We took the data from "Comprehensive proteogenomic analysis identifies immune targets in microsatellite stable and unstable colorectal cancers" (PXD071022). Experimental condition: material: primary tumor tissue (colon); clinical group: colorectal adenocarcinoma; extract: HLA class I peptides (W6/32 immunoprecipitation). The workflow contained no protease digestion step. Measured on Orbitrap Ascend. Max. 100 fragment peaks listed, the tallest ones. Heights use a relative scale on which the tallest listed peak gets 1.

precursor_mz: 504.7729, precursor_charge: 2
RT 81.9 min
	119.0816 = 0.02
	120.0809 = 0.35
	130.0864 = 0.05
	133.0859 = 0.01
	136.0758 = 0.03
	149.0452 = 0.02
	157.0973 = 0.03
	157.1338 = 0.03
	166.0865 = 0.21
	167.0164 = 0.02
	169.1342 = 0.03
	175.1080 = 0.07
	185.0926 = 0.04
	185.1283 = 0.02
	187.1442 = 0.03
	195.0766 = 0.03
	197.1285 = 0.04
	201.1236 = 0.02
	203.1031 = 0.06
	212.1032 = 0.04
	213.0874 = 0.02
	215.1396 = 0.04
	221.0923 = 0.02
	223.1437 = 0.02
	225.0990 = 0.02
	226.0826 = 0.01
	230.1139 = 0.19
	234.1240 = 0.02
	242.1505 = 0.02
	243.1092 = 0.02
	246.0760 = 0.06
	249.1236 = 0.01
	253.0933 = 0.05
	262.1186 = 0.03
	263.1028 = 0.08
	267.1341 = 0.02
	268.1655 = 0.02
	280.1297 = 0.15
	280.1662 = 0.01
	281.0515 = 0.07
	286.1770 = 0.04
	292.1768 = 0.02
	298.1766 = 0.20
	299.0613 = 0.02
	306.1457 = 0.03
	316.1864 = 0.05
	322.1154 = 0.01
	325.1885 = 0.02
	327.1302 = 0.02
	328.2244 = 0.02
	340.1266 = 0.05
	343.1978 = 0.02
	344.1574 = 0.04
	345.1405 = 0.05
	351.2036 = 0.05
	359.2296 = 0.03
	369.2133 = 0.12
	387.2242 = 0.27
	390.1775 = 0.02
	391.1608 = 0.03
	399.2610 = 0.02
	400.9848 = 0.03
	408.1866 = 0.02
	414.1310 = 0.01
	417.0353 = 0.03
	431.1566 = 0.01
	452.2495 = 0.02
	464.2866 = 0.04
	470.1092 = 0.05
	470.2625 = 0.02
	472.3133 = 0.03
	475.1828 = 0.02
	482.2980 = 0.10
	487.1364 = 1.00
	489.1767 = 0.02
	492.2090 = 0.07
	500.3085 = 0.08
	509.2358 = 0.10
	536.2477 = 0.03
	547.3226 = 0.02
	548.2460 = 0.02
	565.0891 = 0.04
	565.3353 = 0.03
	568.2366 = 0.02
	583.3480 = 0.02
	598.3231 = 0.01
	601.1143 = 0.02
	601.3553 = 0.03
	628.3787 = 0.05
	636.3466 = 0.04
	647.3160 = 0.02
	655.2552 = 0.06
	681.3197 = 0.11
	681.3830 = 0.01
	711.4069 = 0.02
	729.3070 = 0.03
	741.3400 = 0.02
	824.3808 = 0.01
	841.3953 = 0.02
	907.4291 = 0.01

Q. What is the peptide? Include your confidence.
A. TTIAITQNF, probability 99%

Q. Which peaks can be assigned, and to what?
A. y1 +F (166.0865), y2 +N (280.1297), y3 +Q (408.1866), y4 +T (509.2358), b2 +TT (203.1031), b3 +I (316.1864), b4 +A (387.2242), b5 +I (500.3085), b6 +T (601.3553), y2-H2O (262.1186), y2-NH3 (263.1028), y3-H2O (390.1775), y3-NH3 (391.1608), y4-NH3 (492.2090), b2-H2O (185.0926), b3-H2O (298.1766), b4-H2O (369.2133), b5-H2O (482.2980), b6-H2O (583.3480), b7-H2O (711.4069), a2 (175.1080), a4 (359.2296), a5 (472.3133), internal-TIA-H2O (268.1655), internal-TIA (286.1770), internal-ITQ-H2O (325.1885), internal-ITQ (343.1978), internal-TQN (344.1574), internal-TIAI (399.2610), F immonium (120.0809)